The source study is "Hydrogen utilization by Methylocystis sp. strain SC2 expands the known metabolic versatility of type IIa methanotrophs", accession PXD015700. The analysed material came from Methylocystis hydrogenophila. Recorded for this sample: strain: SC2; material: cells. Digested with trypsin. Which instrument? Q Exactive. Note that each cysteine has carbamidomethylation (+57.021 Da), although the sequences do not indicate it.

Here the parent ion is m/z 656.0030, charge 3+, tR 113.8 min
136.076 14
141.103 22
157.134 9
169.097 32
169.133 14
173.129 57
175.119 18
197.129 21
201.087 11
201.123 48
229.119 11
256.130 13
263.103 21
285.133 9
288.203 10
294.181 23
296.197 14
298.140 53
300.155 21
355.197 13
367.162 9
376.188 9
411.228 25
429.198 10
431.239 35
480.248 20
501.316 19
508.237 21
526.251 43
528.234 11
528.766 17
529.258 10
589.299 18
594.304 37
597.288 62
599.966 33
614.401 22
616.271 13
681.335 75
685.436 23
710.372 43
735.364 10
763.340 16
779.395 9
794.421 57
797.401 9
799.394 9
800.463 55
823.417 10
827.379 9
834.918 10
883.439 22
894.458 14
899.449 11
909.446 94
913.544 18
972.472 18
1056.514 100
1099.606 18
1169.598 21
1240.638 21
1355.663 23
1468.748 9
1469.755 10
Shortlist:
- LSPAELDALFDLSYHFK, 0.99
PTMs: none; Precursor mass error: -0.6 ppm; Share of listed intensity explained: 68%; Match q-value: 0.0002; Stretches of unproven order: L1-S2, F16-K17
Fragment assignments:
ion	m/z
imm(Y)	136.08
int. PA-28	141.10
int. PA	169.10
a2	173.13
int. AE	201.09
b2	201.12
int. LD	229.12
int. SPA	256.13
int. FD	263.10
int. HF	285.13
y2	294.18
int. PAE	298.14
int. LDA	300.16
int. LFD	376.19
int. AELD	429.20
y3	431.24
b5-18	480.25
int. PAELD	526.25
y8^2	528.77
y15^3	589.30
y4	594.30
int. PAELDA	597.29
y5	681.34
b8-18	779.40
y6	794.42
b8	797.40
y13^2	799.39
y14^2	834.92
y15^2	883.44
y7	909.45
y8	1056.51
y9	1169.60
y10	1240.64
y11	1355.66
y12	1468.75
y12 M+1	1469.76